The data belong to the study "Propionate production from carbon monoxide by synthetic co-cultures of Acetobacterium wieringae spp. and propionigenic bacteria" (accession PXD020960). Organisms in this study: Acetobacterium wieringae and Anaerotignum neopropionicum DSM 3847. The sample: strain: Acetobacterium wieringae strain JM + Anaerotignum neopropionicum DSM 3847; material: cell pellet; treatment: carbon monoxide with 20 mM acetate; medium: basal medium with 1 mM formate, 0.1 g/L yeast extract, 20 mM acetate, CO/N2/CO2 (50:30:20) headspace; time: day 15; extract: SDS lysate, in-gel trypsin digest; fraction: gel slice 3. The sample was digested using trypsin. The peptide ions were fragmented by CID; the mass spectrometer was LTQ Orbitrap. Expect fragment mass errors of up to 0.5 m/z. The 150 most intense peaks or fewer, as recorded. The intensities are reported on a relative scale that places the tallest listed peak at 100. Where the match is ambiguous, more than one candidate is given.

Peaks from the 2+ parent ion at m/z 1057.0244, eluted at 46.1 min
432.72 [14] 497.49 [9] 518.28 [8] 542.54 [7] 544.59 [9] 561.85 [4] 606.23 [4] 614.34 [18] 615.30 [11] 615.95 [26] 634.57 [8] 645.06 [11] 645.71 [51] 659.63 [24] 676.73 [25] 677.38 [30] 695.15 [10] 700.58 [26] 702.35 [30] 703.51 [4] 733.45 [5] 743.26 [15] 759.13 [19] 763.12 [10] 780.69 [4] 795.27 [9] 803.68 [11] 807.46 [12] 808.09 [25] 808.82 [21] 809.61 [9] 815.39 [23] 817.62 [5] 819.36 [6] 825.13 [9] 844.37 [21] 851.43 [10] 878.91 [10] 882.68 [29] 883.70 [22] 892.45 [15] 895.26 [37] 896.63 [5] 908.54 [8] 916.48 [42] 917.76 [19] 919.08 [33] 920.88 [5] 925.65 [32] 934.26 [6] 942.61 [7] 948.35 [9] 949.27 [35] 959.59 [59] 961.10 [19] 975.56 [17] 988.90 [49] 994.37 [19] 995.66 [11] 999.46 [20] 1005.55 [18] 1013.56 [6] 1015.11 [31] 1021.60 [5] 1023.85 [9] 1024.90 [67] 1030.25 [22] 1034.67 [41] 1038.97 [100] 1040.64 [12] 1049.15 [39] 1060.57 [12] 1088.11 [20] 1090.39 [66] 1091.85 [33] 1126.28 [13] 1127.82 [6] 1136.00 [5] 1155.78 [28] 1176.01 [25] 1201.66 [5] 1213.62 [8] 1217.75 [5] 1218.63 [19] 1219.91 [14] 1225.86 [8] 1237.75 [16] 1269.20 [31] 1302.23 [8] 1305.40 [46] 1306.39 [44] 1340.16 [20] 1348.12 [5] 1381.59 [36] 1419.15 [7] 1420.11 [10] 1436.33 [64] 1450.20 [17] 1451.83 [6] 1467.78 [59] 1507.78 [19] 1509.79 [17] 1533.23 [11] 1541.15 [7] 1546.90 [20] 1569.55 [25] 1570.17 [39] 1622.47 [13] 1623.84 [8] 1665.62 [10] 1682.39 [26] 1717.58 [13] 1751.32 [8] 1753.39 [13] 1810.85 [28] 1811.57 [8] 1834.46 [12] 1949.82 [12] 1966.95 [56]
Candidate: TYLIDAMSQMDAQTLAGGVK [very strong]
PTMs: none | Share of listed intensity explained: 25% | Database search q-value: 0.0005 | Protein match: Hydroxyethylthiazole kinase (thiM, A0A5D0WJQ8) | Residues: 251-270 | Precursor neutral mass: 2112.034 Da
Identified fragments:
606.23  b5
677.38  b6
808.09  b7
844.37  y9
895.26  b8
942.61  y10-17
959.59  y10
1005.55  b9-18
1090.39  y11
1201.66  y12-17
1218.63  y12
1305.40  y13
1306.39  y13 isotope
1436.33  y14
1507.78  y15
1569.55  b14
1622.47  y16
1665.62  b15-17
1810.85  b17
1949.82  b19-17
1966.95  b19